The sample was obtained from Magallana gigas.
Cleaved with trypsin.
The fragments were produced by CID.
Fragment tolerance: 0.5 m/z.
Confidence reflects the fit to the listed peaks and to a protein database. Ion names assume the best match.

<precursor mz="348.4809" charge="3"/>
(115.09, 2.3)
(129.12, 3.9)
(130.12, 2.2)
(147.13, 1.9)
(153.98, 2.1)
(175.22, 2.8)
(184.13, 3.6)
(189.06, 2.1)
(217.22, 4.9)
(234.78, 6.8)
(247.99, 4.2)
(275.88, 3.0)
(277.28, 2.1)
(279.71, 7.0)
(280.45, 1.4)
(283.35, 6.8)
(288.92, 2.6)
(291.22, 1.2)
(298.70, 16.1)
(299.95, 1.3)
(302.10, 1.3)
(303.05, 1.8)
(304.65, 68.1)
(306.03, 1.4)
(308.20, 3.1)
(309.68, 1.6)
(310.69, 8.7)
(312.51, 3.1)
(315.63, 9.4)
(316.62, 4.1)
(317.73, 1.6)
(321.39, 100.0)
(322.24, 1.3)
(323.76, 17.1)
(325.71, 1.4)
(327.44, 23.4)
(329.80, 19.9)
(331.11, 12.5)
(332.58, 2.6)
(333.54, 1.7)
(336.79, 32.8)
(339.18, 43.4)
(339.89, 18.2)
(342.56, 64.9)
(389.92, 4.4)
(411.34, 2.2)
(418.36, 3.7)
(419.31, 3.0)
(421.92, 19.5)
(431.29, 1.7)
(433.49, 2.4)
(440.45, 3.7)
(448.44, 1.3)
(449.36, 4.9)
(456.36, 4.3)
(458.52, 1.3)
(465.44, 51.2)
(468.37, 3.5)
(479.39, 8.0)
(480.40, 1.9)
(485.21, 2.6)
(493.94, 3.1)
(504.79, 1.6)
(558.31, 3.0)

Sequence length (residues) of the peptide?
Residue count: 9.

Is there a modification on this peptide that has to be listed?
Yes. Modification list: oxidation on M4 and oxidation on M6.

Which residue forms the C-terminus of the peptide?
Lysine, K.

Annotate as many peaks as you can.
ion	m/z
b2	115.09
y4^2	279.71
y7^3	310.69
y8^3	329.80
b4-18	331.11
p-18^3	342.56
y3	411.34
y6^2	421.92
y7^2	465.44
y4	558.31

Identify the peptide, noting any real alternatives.
GGSM[+15.9949]HM[+15.9949]YTK (98%)

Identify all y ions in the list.
y3, y4, y6, y7 and y8.